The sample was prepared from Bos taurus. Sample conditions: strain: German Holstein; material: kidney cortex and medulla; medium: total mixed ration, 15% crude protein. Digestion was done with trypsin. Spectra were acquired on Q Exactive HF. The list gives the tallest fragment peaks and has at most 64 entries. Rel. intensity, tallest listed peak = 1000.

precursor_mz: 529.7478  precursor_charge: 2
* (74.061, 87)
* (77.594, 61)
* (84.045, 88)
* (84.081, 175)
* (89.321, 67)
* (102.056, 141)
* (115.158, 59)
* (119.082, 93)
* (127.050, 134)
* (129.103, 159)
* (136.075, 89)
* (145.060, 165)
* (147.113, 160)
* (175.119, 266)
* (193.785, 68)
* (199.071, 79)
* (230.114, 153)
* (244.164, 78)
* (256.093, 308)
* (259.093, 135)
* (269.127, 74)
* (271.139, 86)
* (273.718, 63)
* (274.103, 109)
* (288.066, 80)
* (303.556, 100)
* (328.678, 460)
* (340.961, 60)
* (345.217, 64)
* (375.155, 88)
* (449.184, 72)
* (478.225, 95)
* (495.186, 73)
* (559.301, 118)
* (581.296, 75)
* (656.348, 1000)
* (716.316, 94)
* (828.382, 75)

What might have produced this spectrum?
1. GSEEPGGAAQR [near certain]

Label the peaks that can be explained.
175.12 is y(1), 559.30 is y(6), 656.35 is y(7), 328.68 is y(7)^2, 145.06 is b(2), 274.10 is b(3), 127.05 is b(2)-18, 256.09 is b(3)-18, 259.09 is internal EE, 271.14 is internal AAQ, 84.05 is Imm-E-18, 102.06 is Imm-E

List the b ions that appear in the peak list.
b2 and b3.

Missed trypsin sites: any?
There are none.

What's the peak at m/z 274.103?
m/z: 274.103 | Ion: b(3) | Description: the first 3 residues (GSE), charge 1+

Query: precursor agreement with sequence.
Theoretical m/z = 529.7467, thus error = +2.1 ppm.